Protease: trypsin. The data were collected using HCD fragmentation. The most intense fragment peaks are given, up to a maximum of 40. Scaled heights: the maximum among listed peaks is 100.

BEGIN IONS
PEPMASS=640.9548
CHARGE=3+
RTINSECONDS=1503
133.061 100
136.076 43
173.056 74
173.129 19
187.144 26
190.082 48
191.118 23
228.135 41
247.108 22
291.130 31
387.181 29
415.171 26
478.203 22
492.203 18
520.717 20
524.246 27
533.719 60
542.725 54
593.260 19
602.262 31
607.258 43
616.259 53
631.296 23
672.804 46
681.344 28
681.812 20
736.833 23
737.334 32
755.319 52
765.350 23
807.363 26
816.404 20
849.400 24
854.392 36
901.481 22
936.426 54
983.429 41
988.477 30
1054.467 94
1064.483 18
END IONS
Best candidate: GYGHGGTESHTFLQGTTGN
Match confidence: 0.99
PTMs: none
Calculated mass: 1919.8398 Da
Mass error: +1.4 ppm
Intensity explained: 49%
Bonds covered: 10 of 18
Neutral mass: 1919.843 Da
Fragment assignments:
y_1	133.061
imm(Y)	136.076
y_2-NH3	173.056
y_2	190.082
y_3	291.130
a_4	387.181
b_4	415.171
b_10^2	492.203
b_11-H2O^2	533.719
b_11^2	542.725
b_12-H2O^2	607.258
b_12^2	616.259
b_13^2	672.804
b_14^2	736.833
b_14^2 iso1	737.334
b_15^2	765.350